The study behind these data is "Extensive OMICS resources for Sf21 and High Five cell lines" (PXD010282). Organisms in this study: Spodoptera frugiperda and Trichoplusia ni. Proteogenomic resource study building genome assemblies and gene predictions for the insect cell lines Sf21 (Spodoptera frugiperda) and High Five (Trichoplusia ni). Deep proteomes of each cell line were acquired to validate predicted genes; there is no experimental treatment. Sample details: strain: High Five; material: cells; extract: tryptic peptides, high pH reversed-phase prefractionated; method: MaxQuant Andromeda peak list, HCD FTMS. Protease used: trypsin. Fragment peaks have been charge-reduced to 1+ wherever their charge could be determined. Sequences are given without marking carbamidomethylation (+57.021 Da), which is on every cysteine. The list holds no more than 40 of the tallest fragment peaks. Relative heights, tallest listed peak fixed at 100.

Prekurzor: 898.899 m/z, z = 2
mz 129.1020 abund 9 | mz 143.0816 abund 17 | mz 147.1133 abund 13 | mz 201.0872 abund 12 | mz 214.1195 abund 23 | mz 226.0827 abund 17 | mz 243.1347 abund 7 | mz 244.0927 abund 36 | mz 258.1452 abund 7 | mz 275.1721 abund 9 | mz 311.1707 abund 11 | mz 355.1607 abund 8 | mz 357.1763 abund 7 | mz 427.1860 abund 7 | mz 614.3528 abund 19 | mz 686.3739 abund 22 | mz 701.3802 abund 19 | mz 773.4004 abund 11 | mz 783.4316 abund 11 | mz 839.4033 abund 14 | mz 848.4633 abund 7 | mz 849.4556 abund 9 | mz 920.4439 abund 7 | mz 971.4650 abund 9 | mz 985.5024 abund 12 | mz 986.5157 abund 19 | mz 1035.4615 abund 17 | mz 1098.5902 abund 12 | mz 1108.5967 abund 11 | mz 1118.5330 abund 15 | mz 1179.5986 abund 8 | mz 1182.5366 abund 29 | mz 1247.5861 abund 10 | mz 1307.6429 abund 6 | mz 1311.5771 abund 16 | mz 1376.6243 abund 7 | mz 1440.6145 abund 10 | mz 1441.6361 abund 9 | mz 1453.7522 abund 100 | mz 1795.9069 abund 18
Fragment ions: y1-H2O at 129.10; y1 at 147.11; b2-H2O at 226.08; b2 at 244.09; b3 at 357.18; y6 at 686.37; y7 at 773.40; y8 at 920.44; y9-CH4SO at 971.47; y9 at 1035.46; y10-CH4SO at 1118.53; y10 at 1182.54; y11-CH4SO at 1247.59; y11 at 1311.58; y12-CH4SO at 1376.62; y12 at 1440.61
Sequences that fit:
1) ENIEEFDM[Oxidation]SPEEAIK [confident]
Modifications: oxidation on M8
Calculated monoisotopic mass: 1795.7822 Da
Intensity explained: 39%
Bonds covered: 9 of 14
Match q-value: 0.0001
Organism: Trichoplusia ni
Order not shown by the fragments: E1-N2, P10-I14